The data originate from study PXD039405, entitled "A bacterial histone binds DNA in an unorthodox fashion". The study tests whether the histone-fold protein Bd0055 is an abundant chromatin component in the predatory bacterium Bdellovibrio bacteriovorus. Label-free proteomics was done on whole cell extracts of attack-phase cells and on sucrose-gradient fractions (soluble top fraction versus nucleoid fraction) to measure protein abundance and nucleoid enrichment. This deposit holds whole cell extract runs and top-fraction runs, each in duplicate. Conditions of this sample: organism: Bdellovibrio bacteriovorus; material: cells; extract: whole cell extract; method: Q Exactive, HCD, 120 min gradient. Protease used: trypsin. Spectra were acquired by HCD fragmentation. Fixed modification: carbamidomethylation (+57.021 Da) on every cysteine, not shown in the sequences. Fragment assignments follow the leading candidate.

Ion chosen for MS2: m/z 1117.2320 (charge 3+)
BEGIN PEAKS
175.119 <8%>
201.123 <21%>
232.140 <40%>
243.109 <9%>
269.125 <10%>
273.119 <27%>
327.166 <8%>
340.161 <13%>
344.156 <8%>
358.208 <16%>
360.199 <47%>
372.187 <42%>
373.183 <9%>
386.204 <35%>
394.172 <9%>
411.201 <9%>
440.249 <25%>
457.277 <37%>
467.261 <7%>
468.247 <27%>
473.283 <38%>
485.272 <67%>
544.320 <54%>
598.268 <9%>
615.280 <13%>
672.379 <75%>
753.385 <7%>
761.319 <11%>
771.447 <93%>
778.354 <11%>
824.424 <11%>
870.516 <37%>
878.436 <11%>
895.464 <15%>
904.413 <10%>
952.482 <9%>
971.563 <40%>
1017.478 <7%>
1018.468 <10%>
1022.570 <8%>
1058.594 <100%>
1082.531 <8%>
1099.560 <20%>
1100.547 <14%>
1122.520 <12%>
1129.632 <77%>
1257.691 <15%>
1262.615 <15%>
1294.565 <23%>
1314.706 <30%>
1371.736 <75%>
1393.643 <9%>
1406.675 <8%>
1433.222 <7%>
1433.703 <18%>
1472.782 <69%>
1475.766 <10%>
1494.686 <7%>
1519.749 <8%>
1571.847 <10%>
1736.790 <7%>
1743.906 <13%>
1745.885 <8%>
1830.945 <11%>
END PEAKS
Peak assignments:
175.12	y1
232.14	y2
360.20	y3
473.28	y4
544.32	y5
672.38	y6
771.45	y7
870.52	y8
971.56	y9
1058.59	y10
1129.63	y11
1257.69	y12
1314.71	y13
1371.74	y14
1472.78	y15
1571.85	y16
1743.91	y18
1830.95	y19
1433.22	y30²⁺
201.12	b2
372.19	b4
485.27	b5
753.39	b8
824.42	b9
895.46	b10
952.48	b11
1099.56	b12
1262.62	b13
1406.68	b15
1519.75	b16
467.26	b5-H2O
468.25	b5-NH3
878.44	b10-NH3
1082.53	b12-NH3
457.28	a5
243.11	int GNA
269.13	int PGN
273.12	int TGN
340.16	int PGNA
344.16	int TGGQ
386.20	int TGNI
411.20	int PGNAA
Candidates, best first:
- VTGNIPGNAAGFYGSLSGDVTGGQASTVVQALQGR | almost certain
Formula: C143H229N43O50
Calculated monoisotopic mass: 3348.6698 Da
Precursor error: +1.3 ppm
Matched intensity: 83%
From protein: Cell wall surface anchor family protein (Bd2872, Q6MJA9)
Residues: 450-484
Residues whose order the peaks leave open: V1-T2, G3-N4, P6-N8, G14-S15, G18-D19